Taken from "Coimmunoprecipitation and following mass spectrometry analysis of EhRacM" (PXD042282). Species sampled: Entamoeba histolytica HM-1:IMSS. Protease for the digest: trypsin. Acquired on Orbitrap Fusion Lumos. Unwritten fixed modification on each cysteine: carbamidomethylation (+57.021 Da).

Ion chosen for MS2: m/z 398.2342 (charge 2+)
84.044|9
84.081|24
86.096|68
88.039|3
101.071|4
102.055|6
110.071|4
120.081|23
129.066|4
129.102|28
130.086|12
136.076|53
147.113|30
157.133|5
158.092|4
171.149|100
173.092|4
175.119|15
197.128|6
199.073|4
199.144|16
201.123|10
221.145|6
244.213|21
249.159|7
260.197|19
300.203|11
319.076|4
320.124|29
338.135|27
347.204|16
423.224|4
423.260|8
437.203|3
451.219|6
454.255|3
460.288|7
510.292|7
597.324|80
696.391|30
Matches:
* VVSSYIK (0.99)
Share of listed intensity explained: 75% | Organism: Entamoeba histolytica | Neutral mass: 794.454 Da
Ions assigned:
| m/z | ion |
|---|---|
| 84.081 | immonium K-NH3 |
| 86.096 | immonium L/I |
| 129.102 | y(1)-H2O |
| 130.086 | y(1)-NH3 |
| 136.076 | immonium Y |
| 147.113 | y(1) |
| 171.149 | a(2) |
| 199.144 | b(2) |
| 260.197 | y(2) |
| 320.124 | int. SSY-H2O |
| 338.135 | int. SSY |
| 423.260 | y(3) |
| 437.203 | int. VSSY |
| 451.219 | int. SSYI |
| 510.292 | y(4) |
| 597.324 | y(5) |
| 696.391 | y(6) |